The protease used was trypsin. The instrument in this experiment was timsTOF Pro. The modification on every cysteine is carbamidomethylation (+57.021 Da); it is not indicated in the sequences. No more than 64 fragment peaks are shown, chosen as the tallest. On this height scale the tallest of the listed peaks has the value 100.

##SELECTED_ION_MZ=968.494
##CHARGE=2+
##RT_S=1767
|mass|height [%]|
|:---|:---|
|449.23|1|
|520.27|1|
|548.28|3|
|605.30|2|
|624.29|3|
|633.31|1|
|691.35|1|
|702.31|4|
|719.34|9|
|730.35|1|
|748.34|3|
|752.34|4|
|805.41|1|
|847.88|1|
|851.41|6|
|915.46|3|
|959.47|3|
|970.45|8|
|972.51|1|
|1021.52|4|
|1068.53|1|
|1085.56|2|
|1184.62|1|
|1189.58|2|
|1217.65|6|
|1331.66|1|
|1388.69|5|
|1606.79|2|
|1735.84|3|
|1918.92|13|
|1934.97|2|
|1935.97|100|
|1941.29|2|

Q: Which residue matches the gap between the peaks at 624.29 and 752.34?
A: A residue mass of 128.06, that of glutamine (Q), matches the observed gap of 128.05.

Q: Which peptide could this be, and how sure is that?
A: VTEAFGNPVGIVQSTSSDK (high)

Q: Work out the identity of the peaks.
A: b_5 = 548.28, b_6 = 605.30, y_6 = 624.29, a_7 = 691.35, b_7-NH3 = 702.31, b_7 = 719.34, y_7 = 752.34, y_8 = 851.41, b_9 = 915.46, prec-H2O++ = 959.47, y_10 = 1021.52, b_11-NH3 = 1068.53, b_11 = 1085.56, b_12 = 1184.62, y_12 = 1217.65, y_13 = 1331.66, y_14 = 1388.69, y_16 = 1606.79, y_17 = 1735.84, prec = 1935.97

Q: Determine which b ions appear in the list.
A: b5, b6, b7, b9, b11 and b12.